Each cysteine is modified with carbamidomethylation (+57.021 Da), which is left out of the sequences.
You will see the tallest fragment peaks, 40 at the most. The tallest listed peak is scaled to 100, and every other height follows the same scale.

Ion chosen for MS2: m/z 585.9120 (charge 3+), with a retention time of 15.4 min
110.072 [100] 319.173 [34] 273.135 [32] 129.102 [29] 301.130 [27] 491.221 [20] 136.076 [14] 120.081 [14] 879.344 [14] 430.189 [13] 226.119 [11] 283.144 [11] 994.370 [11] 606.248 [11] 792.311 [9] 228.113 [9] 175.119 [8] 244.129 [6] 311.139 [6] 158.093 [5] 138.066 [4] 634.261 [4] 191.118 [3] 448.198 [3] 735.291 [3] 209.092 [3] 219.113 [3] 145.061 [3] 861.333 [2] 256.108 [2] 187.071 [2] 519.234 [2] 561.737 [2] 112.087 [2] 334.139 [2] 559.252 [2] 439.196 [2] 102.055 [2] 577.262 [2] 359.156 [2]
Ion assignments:
mz,ion
102.055,immonium E
110.072,immonium H
112.087,immonium R-NH3
120.081,immonium F
136.076,immonium Y
145.061,int SG
158.093,y1-NH3
175.119,y1
187.071,int AD
191.118,int FA-CO
209.092,y4-NH3^2
219.113,int FA
244.129,int DK
273.135,a2
283.144,int YF-CO
301.130,b2
311.139,int YF
319.173,y3
334.139,int FAD
359.156,int DKD
430.189,b3-H2O
439.196,b7^2
448.198,b3
491.221,y5
519.234,b4
561.737,y11^2
606.248,y6
634.261,b5
735.291,y7
792.311,y8
861.333,y9-H2O
879.344,y9
994.370,y10
ID: HYFADKDSGEDGDGSR (99%)
Modified residues: none
Elemental formula: C72H102N22O30
Calculated monoisotopic mass: 1754.7132 Da
Intensity explained: 86%

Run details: Protease used: trypsin. Tandem mass spectra were obtained on Q Exactive.